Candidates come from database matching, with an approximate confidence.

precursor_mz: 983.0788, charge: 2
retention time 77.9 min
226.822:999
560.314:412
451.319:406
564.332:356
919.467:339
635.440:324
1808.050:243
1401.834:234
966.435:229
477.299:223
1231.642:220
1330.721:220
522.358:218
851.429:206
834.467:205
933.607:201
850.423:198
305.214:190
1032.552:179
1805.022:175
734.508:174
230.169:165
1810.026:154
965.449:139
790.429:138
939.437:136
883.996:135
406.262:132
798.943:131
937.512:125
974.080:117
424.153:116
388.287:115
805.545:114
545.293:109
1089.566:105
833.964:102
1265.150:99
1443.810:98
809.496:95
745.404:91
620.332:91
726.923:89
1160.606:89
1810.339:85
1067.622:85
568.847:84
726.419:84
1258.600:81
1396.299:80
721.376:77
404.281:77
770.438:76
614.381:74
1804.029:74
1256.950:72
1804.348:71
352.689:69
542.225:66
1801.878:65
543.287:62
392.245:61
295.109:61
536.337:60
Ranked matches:
- [+304.2071]-TASPEEIGAAVLAK[+304.2071] | high, 99%
Modifications: a TMTpro tag on the N-terminus and a TMTpro tag on K14
Formula: C75[13C]14H151N17[15N]4O27
Bond coverage: 12 of 13
From protein: Chaperone protein DnaK (dnaK, Q6MNF8)
Species: Bdellovibrio bacteriovorus
Neutral mass: 1964.143 Da
Stretches of unproven order: P4-E5
Ion assignments:
* 451.319 = y1
* 564.332 = b3
* 919.467 = b6
* 635.440 = y3
* 1401.834 = y11
* 477.299 = b2
* 1231.642 = b10
* 1330.721 = b11
* 522.358 = y2
* 933.607 = y7
* 305.214 = cleaved tag
* 1032.552 = b7
* 734.508 = y4
* 790.429 = b5
* 406.262 = b1
* 974.080 = parent-H2O²⁺
* 805.545 = y5
* 1089.566 = b8
* 1443.810 = b12
* 1160.606 = b9
* 536.337 = a3

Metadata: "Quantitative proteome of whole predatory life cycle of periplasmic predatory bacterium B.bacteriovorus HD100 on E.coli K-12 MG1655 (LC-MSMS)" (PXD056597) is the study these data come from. Taxonomy: Bdellovibrio bacteriovorus HD100. Digestion was done with trypsin. The experiment used Orbitrap Fusion Lumos as its mass spectrometer.